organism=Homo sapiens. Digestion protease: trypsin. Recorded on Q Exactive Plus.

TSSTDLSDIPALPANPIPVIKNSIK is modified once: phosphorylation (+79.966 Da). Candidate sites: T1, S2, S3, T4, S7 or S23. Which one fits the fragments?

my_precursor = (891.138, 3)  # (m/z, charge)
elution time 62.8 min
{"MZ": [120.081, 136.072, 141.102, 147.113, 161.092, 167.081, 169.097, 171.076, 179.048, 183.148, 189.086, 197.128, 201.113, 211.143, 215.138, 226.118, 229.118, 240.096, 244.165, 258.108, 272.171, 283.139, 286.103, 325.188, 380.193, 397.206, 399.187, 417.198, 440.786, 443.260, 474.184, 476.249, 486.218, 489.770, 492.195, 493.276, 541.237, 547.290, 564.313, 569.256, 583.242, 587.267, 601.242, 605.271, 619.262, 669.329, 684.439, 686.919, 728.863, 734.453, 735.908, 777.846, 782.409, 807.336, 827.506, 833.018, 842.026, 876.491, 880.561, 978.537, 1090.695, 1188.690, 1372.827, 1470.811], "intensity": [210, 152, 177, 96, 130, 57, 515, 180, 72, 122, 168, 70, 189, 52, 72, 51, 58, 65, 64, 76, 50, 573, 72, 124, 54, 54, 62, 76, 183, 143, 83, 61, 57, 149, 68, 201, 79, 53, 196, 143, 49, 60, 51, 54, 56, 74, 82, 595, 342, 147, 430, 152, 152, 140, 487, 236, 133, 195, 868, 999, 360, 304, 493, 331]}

The modification is located at S23, i.e. TSSTDLSDIPALPANPIPVIKNS(ph)IK. The signal assigned to y13++ at 735.908, y8+ at 978.537 and y13+ at 1470.811 is compatible with S23 and not with S7. There is a fit between y13++ at 735.908, y8+ at 978.537 and y13+ at 1470.811 and S23, and none between y13++ at 735.908, y8+ at 978.537 and y13+ at 1470.811 and T4. Modification at S23 explains y13++ at 735.908, y8+ at 978.537 and y13+ at 1470.811; modification at S3 does not.

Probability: 0.99
Peak labels: {"147.113": "y1+", "541.237": "y4+", "669.329": "y5+", "782.409": "y6+", "978.537": "y8+", "489.770": "y8++", "1188.690": "y10+", "1470.811": "y13+", "735.908": "y13++", "876.491": "y16++", "189.086": "b2+", "492.195": "b5+", "605.271": "b6+", "807.336": "b8+", "443.260": "y4-H3PO4+", "684.439": "y6-H3PO4+", "880.561": "y8-H3PO4+", "440.786": "y8-H3PO4++", "1090.695": "y10-H3PO4+", "1372.827": "y13-H3PO4+", "686.919": "y13-H3PO4++", "827.506": "y16-H3PO4++", "171.076": "b2-H2O+", "258.108": "b3-H2O+", "474.184": "b5-H2O+", "587.267": "b6-H2O+", "161.092": "a2+", "141.102": "internal-PA-CO", "169.097": "internal-PA", "183.148": "internal-IP-CO", "197.128": "internal-PV", "211.143": "internal-IP", "229.118": "internal-DL", "283.139": "internal-PAN", "325.188": "internal-NPI", "380.193": "internal-PANP", "397.206": "internal-DIPA", "417.198": "internal-STDL", "493.276": "internal-PANPI", "564.313": "internal-PALPAN"}